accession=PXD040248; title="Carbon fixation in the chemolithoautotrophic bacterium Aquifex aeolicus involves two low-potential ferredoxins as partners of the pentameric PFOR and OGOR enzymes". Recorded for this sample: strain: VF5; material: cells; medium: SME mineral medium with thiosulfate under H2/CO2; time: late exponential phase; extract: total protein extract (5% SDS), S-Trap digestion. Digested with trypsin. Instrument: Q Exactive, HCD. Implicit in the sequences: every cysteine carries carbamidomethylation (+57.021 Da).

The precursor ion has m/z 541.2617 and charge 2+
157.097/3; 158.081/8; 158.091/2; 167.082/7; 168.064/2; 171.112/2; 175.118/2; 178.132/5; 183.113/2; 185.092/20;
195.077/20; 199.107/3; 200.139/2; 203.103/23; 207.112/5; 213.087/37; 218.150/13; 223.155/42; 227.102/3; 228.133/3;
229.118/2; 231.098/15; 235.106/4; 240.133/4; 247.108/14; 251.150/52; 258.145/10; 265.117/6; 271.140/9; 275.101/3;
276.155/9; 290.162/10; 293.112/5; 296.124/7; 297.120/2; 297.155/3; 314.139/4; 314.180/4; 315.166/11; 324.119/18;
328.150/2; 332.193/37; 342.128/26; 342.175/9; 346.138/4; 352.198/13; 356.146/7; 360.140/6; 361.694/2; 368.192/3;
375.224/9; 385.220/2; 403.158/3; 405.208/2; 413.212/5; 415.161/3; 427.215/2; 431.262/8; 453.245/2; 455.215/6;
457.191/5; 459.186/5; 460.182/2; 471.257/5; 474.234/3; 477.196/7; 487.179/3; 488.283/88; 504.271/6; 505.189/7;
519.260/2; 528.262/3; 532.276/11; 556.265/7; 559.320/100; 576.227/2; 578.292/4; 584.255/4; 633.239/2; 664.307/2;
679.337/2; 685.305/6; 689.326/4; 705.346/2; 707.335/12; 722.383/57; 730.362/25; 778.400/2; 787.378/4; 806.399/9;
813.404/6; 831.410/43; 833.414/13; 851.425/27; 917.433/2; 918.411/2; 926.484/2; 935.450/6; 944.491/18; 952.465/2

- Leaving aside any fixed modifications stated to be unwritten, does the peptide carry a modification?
  None.

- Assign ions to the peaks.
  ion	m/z
y2 +AK	218.15
y3 +N	332.19
y4 +V	431.26
y5 +G	488.28
y6 +A	559.32
y7 +Y	722.38
y7++	361.69
y8 +E	851.43
y9 +T	952.47
b2 +ET	231.10
b3 +E	360.14
y2-H2O	200.14
y3-H2O	314.18
y3-NH3	315.17
y5-NH3	471.26
y8-H2O	833.41
y9-NH3	935.45
b2-H2O	213.09
b3-H2O	342.13
b4-H2O	505.19
b5-H2O	576.23
a2	203.10
internal GV	157.10
internal YA-CO	207.11
internal AGV	228.13
internal YA	235.11
internal EY-CO	265.12
internal GVN	271.14
internal EY-H2O	275.10
internal EY	293.11
internal AGVN	342.18

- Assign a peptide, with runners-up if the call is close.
  ETEYAGVNAK (confidence 0.99)